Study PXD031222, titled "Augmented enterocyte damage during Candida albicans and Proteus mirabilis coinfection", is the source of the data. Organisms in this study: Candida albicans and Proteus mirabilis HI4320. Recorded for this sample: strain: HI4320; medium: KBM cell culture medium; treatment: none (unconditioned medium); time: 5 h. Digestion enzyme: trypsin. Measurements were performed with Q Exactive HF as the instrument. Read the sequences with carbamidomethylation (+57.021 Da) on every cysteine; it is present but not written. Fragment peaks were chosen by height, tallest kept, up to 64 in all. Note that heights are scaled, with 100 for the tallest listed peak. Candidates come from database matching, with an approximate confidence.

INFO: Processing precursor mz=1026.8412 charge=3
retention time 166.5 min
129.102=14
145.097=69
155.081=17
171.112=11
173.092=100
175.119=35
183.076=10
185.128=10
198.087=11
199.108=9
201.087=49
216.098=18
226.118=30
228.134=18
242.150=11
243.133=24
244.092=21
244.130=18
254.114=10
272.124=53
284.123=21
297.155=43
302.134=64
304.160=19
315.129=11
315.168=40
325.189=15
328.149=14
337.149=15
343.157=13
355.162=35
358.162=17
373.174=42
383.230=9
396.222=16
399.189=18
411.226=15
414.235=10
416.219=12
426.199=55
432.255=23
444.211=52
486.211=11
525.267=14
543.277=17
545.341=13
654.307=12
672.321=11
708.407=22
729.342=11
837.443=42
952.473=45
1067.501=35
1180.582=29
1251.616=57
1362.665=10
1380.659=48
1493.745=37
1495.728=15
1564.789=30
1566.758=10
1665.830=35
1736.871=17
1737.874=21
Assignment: TAEAAVQSVIEDQATALEALDDEYLKER (confidence 99%)
Chemical formula: C131H212N34O51
Monoisotopic mass: 3077.5041 Da
Mass error: -0.7 ppm
Matched intensity: 87%
Residues the ladder does not order: T1-A2, Q7-Q13
Assignments: 145.097 a2 | 155.081 b2-H2O | 171.112 internal AV | 173.092 b2 | 175.119 y1 | 183.076 internal AE-H2O | 185.128 internal AL | 198.087 internal QS-H2O | 201.087 internal AE | 216.098 internal QS | 226.118 internal ATA-H2O | 228.134 internal VQ | 242.150 internal AAV | 243.133 internal IE | 244.092 internal DQ | 244.130 internal ATA | 254.114 internal AEA-H2O | 272.124 internal AEA | 284.123 b3-H2O | 297.155 internal VQS-H2O | 302.134 b3 | 304.160 y2 | 315.129 internal DQA | 315.168 internal VQS | 355.162 b4-H2O | 358.162 internal IED | 373.174 b4 | 414.235 internal VQSV | 426.199 b5-H2O | 432.255 y3 | 444.211 b5 | 525.267 b6-H2O | 543.277 b6 | 545.341 y4 | 654.307 b7-NH3 | 708.407 y5 | 837.443 y6 | 952.473 y7 | 1067.501 y8 | 1180.582 y9 | 1251.616 y10 | 1362.665 y11-H2O | 1380.659 y11 | 1493.745 y12 | 1564.789 y13 | 1665.830 y14 | 1736.871 y15 | 1737.874 y15 isotope